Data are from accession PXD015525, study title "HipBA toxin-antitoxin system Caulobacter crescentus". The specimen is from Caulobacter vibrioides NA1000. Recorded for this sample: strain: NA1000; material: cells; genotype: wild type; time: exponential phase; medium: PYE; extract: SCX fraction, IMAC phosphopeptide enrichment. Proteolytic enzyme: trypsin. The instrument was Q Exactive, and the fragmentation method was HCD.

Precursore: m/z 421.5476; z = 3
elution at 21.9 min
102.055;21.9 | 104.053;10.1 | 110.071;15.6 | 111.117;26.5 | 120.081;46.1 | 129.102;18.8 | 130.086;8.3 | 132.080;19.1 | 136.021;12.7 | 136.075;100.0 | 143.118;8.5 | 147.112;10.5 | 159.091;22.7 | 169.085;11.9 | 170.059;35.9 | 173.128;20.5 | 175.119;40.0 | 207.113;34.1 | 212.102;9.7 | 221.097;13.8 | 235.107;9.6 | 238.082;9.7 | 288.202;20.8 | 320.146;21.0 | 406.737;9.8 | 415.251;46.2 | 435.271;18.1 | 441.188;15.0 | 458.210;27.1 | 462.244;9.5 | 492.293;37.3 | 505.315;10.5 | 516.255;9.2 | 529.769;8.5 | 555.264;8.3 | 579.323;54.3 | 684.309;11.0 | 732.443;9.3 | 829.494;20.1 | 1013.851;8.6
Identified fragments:
y1 +R	175.12
y2 +L	288.20
y3 +F	435.27
y4 +G	492.29
y5 +S	579.32
b3 +WRD	458.21
b4 +P	555.26
b5 +E	684.31
y9-H2O++	529.77
b3-NH3	441.19
b3-NH3++	221.10
imm E	102.06
imm F	120.08
imm W	159.09
Candidate sequences:
- WRDPESGFLR | confident, 99%
PTMs: none
Molecular formula: C57H83N17O16
Calculated monoisotopic mass: 1261.6204 Da
Precursor error: +0.5 ppm
Cleavages seen: 7 of 9
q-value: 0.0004
Protein: Cupin domain transcriptional regulator (CCNA_02073, A0A0H3C8W9)
Organism: Caulobacter vibrioides
Stretches of unproven order: W1-D3